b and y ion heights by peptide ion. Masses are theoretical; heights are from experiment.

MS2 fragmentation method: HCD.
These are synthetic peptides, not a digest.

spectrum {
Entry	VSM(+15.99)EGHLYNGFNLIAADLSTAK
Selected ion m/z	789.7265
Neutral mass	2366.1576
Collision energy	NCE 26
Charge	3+
Product m/z	Int.	annotation
147.113	1	y1
187.108	1	b2
218.150	1	y2
319.198	4	y3
388.711	1	y8++
406.230	5	y4
445.253	3	y9++
463.186	1	b4
519.314	7	y5
524.232	2	b9++
552.743	5	b10++
558.817	1	y11++
626.277	7	b11++
632.351	1	y12++
657.266	2	b6
683.298	42	b12++
705.378	30	y7
739.840	43	b13++
770.350	4	b7
776.415	100	y8
796.382	3	b14++
831.901	1	b15++
889.499	51	y9
924.933	1	b17++
933.413	5	b8
1002.583	10	y10
1047.456	4	b9
1104.478	7	b10
1116.626	9	y11
1134.552	1	y21++
1251.546	7	b11
1365.589	7	b12
1478.673	5	b13
}

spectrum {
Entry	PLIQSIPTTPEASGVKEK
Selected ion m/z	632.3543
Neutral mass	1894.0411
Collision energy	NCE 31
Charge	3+
Product m/z	Int.	annotation
147.113	8	y1
211.144	27	b2
276.155	4	y2
324.190	1	y6++
324.228	11	b3
359.708	2	y7++
404.250	7	y3
452.287	19	b4
472.756	100	y9++
523.280	15	y10++
539.319	18	b5
560.340	8	y5
622.330	29	y12++
647.372	18	y6
652.403	29	b6
678.872	3	y13++
718.409	27	y7
722.388	6	y14++
786.417	4	y15++
842.959	4	y16++
847.452	16	y8
850.503	2	b8
944.505	63	y9
951.551	3	b9
1045.552	7	y10
1146.600	3	y11
1243.653	14	y12
}

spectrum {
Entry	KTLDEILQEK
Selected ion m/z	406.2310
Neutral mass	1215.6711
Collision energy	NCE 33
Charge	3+
Product m/z	Int.	annotation
147.113	54	y1
230.150	7	b2
259.153	9	y4++
276.155	40	y2
343.234	14	b3
404.214	27	y3
458.261	32	b4
517.298	100	y4
587.304	50	b5
630.382	11	y5
700.388	15	b6
}

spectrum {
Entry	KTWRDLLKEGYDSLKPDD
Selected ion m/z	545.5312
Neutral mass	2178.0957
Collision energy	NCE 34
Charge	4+
Product m/z	Int.	annotation
134.045	17	y1
249.072	8	y2
337.671	3	y6++
344.182	1	b5++
346.124	100	y3
457.266	3	b7++
474.219	33	y4
502.596	8	b12+++
521.314	5	b8++
572.330	2	b4
585.835	4	b9++
587.304	15	y5
614.346	5	b10++
633.796	4	y11++
644.351	4	b16+++
650.658	16	y16+++
674.336	21	y6
684.341	60	y17+++
687.357	7	b5
690.338	3	y12++
695.878	5	b11++
753.391	4	b12++
789.362	23	y7
796.907	7	b13++
800.441	3	b6
853.449	18	b14++
913.525	14	b7
952.426	3	y8
1009.447	7	y9
1138.490	3	y10
}

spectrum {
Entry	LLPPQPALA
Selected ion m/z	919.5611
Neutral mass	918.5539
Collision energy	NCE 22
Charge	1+
Product m/z	Int.	annotation
227.175	1	b2
324.228	1	b3
371.229	1	y4
421.281	1	b4
499.287	1	y5
549.340	7	b5
596.340	2	y6
646.392	1	b6
693.393	100	y7
717.429	2	b7
806.477	1	y8
830.513	8	b8
}

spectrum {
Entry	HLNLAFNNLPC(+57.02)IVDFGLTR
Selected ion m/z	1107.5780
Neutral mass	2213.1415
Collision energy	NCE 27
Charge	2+
Product m/z	Int.	annotation
175.119	7	y1
251.150	37	b2
365.193	12	b3
446.272	9	y4
478.277	24	b4
549.314	27	b5
593.341	40	y5
696.383	18	b6
708.367	12	y6
807.436	9	y7
810.426	11	b7
924.469	12	b8
1020.522	8	b18++
1037.553	57	b9
1080.551	4	y9
1177.603	100	y10
1290.688	16	y11
1404.730	15	y12
1506.789	6	b13
1518.773	27	y13
1621.816	12	b14
1665.842	27	y14
1736.879	20	y15
1849.963	11	y16
1964.006	27	y17
}

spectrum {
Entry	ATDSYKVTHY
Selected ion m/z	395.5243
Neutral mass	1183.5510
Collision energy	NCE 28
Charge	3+
Product m/z	Int.	annotation
173.092	14	b2
182.081	12	y1
319.140	17	y2
324.179	4	y5++
405.711	10	y6++
420.188	14	y3
449.227	38	y7++
506.740	77	y8++
519.256	23	y4
557.264	100	y9++
647.351	23	y5
810.414	12	y6
897.446	15	y7
1012.473	3	y8
}

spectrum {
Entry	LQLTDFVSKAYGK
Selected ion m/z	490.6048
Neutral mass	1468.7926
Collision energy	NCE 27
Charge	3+
Product m/z	Int.	annotation
147.113	4	y1
204.134	6	y2
242.150	34	b2
327.184	1	y6++
355.234	2	b3
367.198	3	y3
376.719	2	y7++
438.235	5	y4
450.253	12	y8++
507.766	13	y9++
558.290	34	y10++
566.330	4	y5
571.309	1	b5
614.832	100	y11++
653.362	20	y6
678.862	15	y12++
718.377	1	b6
752.430	10	y7
899.499	7	y8
1014.525	11	y9
1115.573	5	y10
}

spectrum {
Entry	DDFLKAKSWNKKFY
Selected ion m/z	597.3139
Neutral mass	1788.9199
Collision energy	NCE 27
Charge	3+
Product m/z	Int.	annotation
182.081	65	y1
231.061	38	b2
329.150	36	y2
378.130	55	b3
443.235	10	y6++
453.240	6	b8++
457.245	14	y3
486.751	29	y7++
491.214	14	b4
550.798	11	y8++
585.340	11	y4
586.317	54	y9++
650.364	100	y10++
667.349	17	b11++
690.346	9	b6
699.382	17	y5
706.906	88	y11++
731.396	48	b12++
780.440	47	y12++
804.930	47	b13++
818.441	13	b7
885.462	6	y6
972.494	10	y7
}

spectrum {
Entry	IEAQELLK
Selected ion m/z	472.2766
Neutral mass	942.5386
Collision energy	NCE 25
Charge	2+
Product m/z	Int.	annotation
147.113	6	y1
243.134	58	b2
260.197	5	y2
314.171	4	b3
315.695	1	y5++
351.213	1	y6++
373.281	3	y3
415.735	1	y7++
442.230	4	b4
502.324	4	y4
571.272	2	b5
630.382	7	y5
684.356	2	b6
701.419	100	y6
797.440	1	b7
830.462	45	y7
}

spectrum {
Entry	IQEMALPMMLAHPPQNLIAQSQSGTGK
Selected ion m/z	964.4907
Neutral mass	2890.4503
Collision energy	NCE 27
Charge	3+
Product m/z	Int.	annotation
225.121	14	y5++
242.150	52	b2
305.182	2	y3
362.203	4	y4
371.193	32	b3
449.235	4	y5
502.233	9	b4
573.270	24	b5
577.294	2	y6
664.326	8	y7
683.838	2	b12++
686.354	15	b6
763.402	15	y15++
792.385	5	y8
831.932	7	y16++
863.422	11	y9
867.450	5	y17++
923.992	2	y18++
976.506	4	y10
989.512	7	y19++
1089.590	4	y11
1103.559	100	y21++
1158.572	2	b10
1160.101	19	y22++
1195.620	21	y23++
1203.633	3	y12
1261.140	9	y24++
1325.661	19	y25++
1428.744	3	y14
1525.797	22	y15
}

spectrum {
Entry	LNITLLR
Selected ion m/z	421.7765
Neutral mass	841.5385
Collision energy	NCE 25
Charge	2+
Product m/z	Int.	annotation
175.119	9	y1
228.134	85	b2
251.671	1	y4++
288.203	10	y2
308.213	3	y5++
341.218	6	b3
365.235	1	y6++
401.287	47	y3
442.266	2	b4
502.335	94	y4
555.350	1	b5
615.419	100	y5
668.434	1	b6
729.462	46	y6
}

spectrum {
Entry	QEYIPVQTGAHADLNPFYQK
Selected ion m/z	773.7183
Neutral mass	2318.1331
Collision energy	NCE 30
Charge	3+
Product m/z	Int.	annotation
147.113	12	y1
258.108	8	b2
275.171	10	y2
421.172	67	b3
438.235	12	y3
534.256	8	b4
585.303	5	y4
680.836	3	y12++
682.356	21	y5
731.360	5	y13++
762.378	5	b14++
795.389	9	y14++
796.399	8	y6
844.923	6	y15++
893.450	100	y16++
909.483	6	y7
949.992	15	y17++
1024.510	7	y8
1095.547	8	y9
1232.606	9	y10
1303.643	4	y11
1360.664	5	y12
1461.712	6	y13
}

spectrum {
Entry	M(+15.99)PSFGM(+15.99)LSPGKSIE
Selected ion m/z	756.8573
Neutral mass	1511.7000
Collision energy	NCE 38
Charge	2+
Product m/z	Int.	annotation
148.060	21	y1
245.095	77	b2
261.145	10	y2
332.127	17	b3
476.271	21	y4
479.196	5	b4
533.293	12	y5
536.217	12	b5
626.789	1	b12++
630.346	100	y6
683.253	6	b6
717.378	27	y7
796.337	4	b7
830.462	5	y8
883.369	4	b8
977.497	1	y9
1034.519	6	y10
1181.587	2	y11
1268.619	2	y12
}